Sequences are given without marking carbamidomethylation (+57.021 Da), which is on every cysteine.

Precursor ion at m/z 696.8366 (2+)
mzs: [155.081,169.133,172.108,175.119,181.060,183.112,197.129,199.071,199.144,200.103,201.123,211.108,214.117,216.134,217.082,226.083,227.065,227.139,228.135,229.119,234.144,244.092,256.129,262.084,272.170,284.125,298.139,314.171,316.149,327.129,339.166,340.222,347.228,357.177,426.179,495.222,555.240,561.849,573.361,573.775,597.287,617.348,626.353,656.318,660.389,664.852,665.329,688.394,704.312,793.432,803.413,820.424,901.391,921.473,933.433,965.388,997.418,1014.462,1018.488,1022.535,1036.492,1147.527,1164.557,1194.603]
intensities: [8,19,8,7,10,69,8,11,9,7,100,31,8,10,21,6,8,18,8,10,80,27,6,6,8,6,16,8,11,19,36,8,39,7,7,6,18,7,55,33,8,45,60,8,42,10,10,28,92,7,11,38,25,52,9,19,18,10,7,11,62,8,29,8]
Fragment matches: 234.144 is y2; 347.228 is y3; 573.361 is y5; 660.389 is y6; 820.424 is y7; 921.473 is y8; 1036.492 is y9; 1164.557 is y10; 229.119 is b2; 357.177 is b3; 216.134 is y2-H2O; 1018.488 is y9-H2O; 1147.527 is y10-NH3; 573.775 is y10-H2O^2+; 211.108 is b2-H2O; 339.166 is b3-H2O; 555.240 is b5-H2O; 201.123 is a2; 199.071 is internal DT-H2O; 199.144 is internal P[+15.9949]I-CO; 217.082 is internal DT; 227.139 is internal P[+15.9949]I; 228.135 is internal VQ; 244.092 is internal QD; 262.084 is internal TC; 314.171 is internal SP[+15.9949]I; 340.222 is internal P[+15.9949]II
Peptide call: EVQDTCSP[+15.9949]IISK
ID confidence: likely, 75%
Observed mass: 1391.659 Da

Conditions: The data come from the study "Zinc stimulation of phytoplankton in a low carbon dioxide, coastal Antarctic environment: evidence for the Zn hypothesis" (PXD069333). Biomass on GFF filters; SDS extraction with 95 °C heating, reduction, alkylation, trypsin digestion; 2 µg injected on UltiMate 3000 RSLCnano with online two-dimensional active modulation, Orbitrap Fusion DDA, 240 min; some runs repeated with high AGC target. The sample: organism: marine phytoplankton community (marine metagenome); material: seawater particulate biomass on GFF filter; setting: coastal Antarctic surface ocean, shipboard incubation; treatment: unamended control. The digesting enzyme was trypsin. Recorded on Orbitrap Fusion.